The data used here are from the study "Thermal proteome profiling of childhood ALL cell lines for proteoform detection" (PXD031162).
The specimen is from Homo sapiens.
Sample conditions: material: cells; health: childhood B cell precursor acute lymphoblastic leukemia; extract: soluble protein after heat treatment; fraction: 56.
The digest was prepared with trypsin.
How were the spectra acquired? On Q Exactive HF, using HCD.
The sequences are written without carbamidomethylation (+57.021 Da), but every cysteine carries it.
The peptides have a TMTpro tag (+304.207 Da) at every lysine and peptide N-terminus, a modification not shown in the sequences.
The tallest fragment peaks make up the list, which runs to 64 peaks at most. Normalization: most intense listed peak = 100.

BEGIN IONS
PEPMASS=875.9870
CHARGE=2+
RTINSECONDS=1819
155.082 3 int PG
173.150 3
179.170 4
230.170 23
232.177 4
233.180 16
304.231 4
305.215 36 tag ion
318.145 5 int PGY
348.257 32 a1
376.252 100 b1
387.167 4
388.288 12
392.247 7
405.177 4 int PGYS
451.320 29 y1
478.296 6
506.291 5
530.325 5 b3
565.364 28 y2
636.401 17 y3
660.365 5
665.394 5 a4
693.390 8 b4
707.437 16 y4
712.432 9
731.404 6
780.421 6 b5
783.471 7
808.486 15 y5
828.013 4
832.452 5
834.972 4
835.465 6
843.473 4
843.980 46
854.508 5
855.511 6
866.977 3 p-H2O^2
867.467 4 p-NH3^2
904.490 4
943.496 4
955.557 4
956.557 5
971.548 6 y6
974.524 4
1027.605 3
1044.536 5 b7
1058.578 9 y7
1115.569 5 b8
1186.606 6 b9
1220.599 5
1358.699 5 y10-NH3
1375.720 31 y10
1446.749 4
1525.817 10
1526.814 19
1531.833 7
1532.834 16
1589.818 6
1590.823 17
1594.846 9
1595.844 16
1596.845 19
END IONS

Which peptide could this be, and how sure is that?
APGYSYTAANK
P(correct): 99%

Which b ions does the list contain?
b1, b3, b4, b5, b7, b8 and b9.

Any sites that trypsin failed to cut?
No missed sites.

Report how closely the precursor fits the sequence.
+2.7 ppm, based on a calculated m/z of 875.9846.